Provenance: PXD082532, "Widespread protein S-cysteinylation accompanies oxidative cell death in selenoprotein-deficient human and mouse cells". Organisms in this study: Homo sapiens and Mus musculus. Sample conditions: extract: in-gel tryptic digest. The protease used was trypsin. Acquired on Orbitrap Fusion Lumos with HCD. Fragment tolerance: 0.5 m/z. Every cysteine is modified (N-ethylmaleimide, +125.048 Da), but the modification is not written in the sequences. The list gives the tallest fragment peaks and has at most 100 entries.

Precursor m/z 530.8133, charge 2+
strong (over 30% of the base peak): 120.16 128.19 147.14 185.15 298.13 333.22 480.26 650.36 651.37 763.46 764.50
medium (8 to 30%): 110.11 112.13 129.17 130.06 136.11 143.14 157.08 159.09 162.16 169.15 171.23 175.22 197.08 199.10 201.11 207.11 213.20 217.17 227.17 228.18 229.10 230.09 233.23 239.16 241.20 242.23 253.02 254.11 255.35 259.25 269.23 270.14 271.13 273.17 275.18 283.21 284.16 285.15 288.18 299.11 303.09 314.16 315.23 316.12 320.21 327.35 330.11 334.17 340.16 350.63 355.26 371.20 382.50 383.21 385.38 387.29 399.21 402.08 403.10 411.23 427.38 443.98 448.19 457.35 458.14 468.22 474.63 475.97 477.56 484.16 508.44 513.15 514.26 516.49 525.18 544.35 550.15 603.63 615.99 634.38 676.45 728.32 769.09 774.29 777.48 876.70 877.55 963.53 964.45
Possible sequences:
  [Delta:H(2)C(2)]-TGLLGIFWK	very likely, 90%
Mods: an acetaldehyde adduct on the N-terminus
Calculated monoisotopic mass: 1059.6117 Da
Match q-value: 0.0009
Fragment matches:
| m/z | ion |
|---|---|
| 120.16 | imm. F |
| 128.19 | b1 |
| 147.14 | y1 |
| 157.08 | a2 |
| 159.09 | imm. W |
| 185.15 | b2 |
| 298.13 | b3 |
| 333.22 | y2 |
| 411.23 | b4 |
| 468.22 | b5 |
| 480.26 | y3 |
| 650.36 | y5 |
| 763.46 | y6 |
| 764.50 | y6 iso1 |